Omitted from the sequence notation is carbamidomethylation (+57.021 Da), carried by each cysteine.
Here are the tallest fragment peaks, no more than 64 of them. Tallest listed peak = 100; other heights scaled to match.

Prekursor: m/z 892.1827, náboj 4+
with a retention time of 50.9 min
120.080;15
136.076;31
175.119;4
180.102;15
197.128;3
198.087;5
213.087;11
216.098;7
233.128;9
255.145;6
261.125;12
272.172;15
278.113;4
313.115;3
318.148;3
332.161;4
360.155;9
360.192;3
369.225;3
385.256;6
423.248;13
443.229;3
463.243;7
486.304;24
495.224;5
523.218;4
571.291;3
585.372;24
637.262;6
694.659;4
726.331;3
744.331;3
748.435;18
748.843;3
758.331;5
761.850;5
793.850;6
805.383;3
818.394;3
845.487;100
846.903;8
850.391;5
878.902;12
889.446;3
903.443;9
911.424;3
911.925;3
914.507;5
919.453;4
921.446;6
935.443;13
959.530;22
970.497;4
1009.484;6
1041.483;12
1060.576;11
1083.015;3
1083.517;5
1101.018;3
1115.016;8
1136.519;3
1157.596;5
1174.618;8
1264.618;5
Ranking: {"LM[+15.9949]GM[+15.9949]GIFCHELGHALGLPDFYNTNPYVTLPR": "near certain, 99%"}
PTMs: oxidation on M2 and oxidation on M4
Chemical formula: C161H241N41O45S3
Theoretical neutral mass: 3564.6992 Da
Backbone bonds with an ion: 19 of 30
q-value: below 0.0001
Peak labels:
* 175.119 = y1
* 272.172 = y2
* 385.256 = y3
* 486.304 = y4
* 585.372 = y5
* 748.435 = y6
* 845.487 = y7
* 423.248 = y7^2
* 959.530 = y8
* 1060.576 = y9
* 1174.618 = y10
* 1083.517 = y28^3
* 261.125 = b2
* 318.148 = b3
* 758.331 = b13^2
* 793.850 = b14^2
* 850.391 = b15^2
* 878.902 = b16^2
* 935.443 = b17^2
* 1041.483 = b19^2
* 694.659 = b19^3
* 1115.016 = b20^2
* 255.145 = y2-NH3
* 1157.596 = y10-NH3
* 197.128 = b2-CH4SO
* 571.291 = b6-CH4SO
* 233.128 = a2
* 198.087 = int(NT-H2O)
* 213.087 = int(PD)
* 216.098 = int(NT)
* 278.113 = int(YN)
* 360.155 = int(PDF)
* 360.192 = int(PYV)
* 523.218 = int(PDFY)
* 637.262 = int(PDFYN)
* 120.080 = immonium F
* 136.076 = immonium Y

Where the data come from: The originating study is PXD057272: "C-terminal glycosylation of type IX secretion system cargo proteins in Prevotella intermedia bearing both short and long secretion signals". This sample is of Prevotella intermedia ATCC 25611 = DSM 20706 origin. Sample conditions: strain: ATCC 25611; medium: brain-heart infusion and tryptic soy broth with hemin, vitamin K and cysteine; time: 24 h growth. The digestion used trypsin. For these measurements the instrument was Orbitrap Fusion Lumos.